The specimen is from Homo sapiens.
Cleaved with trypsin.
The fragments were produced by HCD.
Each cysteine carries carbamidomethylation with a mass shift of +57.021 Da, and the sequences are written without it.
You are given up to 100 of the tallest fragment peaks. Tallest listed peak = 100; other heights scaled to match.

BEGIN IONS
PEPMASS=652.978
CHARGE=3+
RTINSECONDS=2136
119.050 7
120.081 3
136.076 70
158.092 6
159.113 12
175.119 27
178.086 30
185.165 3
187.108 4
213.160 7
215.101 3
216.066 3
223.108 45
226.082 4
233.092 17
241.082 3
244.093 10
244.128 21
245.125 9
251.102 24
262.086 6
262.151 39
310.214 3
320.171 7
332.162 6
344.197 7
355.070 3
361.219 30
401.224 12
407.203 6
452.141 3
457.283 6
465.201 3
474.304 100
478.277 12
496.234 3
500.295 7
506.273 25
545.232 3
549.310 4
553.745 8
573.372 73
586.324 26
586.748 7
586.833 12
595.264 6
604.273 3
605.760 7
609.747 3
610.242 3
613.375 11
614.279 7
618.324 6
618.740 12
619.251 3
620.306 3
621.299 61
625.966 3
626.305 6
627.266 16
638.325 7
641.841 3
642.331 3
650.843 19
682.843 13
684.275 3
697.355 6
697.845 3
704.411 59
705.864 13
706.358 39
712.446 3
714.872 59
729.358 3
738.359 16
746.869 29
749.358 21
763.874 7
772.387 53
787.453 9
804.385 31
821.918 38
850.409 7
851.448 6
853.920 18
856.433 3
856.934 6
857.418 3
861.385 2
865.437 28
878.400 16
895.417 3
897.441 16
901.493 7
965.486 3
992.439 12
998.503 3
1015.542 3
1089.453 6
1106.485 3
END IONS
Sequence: RYSVDQENNM(+15.99)MVLVSR
Conf.: high
Also possible: none found
Modifications: oxidation on M10
Matched intensity: 55%
Bond coverage: 14 of 15
Peak annotations:
Y immonium 136.076
y(1)-NH3+ 158.092
int. SV-CO 159.113
y(1)+ 175.119
int. VL-CO 185.165
int. SV 187.108
int. VL 213.160
int. VD 215.101
int. YS-CO 223.108
int. YS-H2O 233.092
int. DQ 244.093
y(2)-NH3+ 245.125
int. YS 251.102
int. NM(+15.99) 262.086
y(2)+ 262.151
b(2)+ 320.171
y(3)-NH3+ 344.197
y(3)+ 361.219
b(3)+ 407.203
int. YSVD 465.201
y(4)+ 474.304
a(4)+ 478.277
b(4)+ 506.273
b(9)-NH3++ 545.232
b(9)++ 553.745
y(5)+ 573.372
b(5)-NH3+ 604.273
b(5)+ 621.299
b(10)++ 627.266
b(11)-NH3++ 684.275
y(6)+ 704.411
b(6)+ 749.358
y(7)-CH4SO+ 787.453
a(7)+ 850.409
y(7)+ 851.448
b(7)+ 878.400
y(8)-CH4SO+ 901.493
y(8)+ 965.486
b(8)+ 992.439
y(9)-CH4SO+ 1015.542
b(9)-NH3+ 1089.453
b(9)+ 1106.485